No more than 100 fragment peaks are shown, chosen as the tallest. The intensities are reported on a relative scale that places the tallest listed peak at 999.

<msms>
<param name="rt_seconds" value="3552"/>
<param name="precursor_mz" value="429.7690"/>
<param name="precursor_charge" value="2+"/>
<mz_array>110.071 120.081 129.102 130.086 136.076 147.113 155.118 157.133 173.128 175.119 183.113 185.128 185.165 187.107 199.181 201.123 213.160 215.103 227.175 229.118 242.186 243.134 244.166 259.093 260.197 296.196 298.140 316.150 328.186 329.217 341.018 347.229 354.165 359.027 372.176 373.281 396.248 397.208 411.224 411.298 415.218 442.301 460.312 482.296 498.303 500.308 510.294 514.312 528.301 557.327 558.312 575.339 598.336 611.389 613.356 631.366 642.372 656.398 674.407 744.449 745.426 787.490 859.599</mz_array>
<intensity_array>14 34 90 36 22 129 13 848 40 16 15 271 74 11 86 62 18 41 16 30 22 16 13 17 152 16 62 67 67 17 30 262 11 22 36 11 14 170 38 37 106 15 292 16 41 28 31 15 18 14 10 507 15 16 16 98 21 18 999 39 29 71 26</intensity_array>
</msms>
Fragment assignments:
147.113	y1 +K
260.197	y2 +L
347.229	y3 +S
460.312	y4 +I
575.339	y5 +D
674.407	y6 +V
787.490	y7 +L
185.128	b2 +AL
129.102	y1-H2O
130.086	y1-NH3
242.186	y2-H2O
329.217	y3-H2O
442.301	y4-H2O
557.327	y5-H2O
558.312	y5-NH3
656.398	y6-H2O
157.133	a2
173.128	internal-IS-CO
183.113	internal-IS-H2O
185.165	internal-LV-CO
187.107	internal-VD-CO
201.123	internal-IS
213.160	internal-LV
215.103	internal-VD
229.118	internal-DI
298.140	internal-DIS-H2O
316.150	internal-DIS
328.186	internal-LVD
415.218	internal-VDIS
Leading candidate: ALVDISLK (prob. 99%)
PTMs: none; Chemical formula: C39H71N9O12; Intensity explained: 81%; Measured neutral mass: 857.523 Da

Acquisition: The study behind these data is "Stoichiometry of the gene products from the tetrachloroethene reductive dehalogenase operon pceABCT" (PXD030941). Cleaved with trypsin. Tandem mass spectra were obtained on Orbitrap Exploris 480.